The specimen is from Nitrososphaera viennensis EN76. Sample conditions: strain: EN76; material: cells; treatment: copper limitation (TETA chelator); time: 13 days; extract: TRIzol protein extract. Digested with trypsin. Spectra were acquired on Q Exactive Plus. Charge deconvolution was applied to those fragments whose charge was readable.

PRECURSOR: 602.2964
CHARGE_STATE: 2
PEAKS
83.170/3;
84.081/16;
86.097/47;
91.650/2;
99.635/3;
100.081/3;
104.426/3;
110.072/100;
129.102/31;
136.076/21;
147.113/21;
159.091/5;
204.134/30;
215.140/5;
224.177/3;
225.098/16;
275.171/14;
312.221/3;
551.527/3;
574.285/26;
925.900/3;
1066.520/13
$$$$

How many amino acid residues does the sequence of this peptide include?
Residues: 11.

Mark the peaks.
110.072 (imm. H), 86.097 (imm. L/I), 129.102 (y(1)-H2O), 204.134 (y(2)), 147.113 (y(1)), 84.081 (imm. K-NH3), 225.098 (b(2)), 275.171 (y(3)), 1066.520 (y(10)), 215.140 (int(IT))

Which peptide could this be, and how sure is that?
HSMMDITLAGK
How sure: 99%

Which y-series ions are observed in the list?
y1, y2, y3 and y10.

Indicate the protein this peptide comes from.
Imidazoleglycerol-phosphate dehydratase (hisB, A0A060HJ64), residues 53 to 63.

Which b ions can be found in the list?
b2.

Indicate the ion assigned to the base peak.
The peak at m/z 110.072 comes from imm. H, that is, the immonium ion of histidine.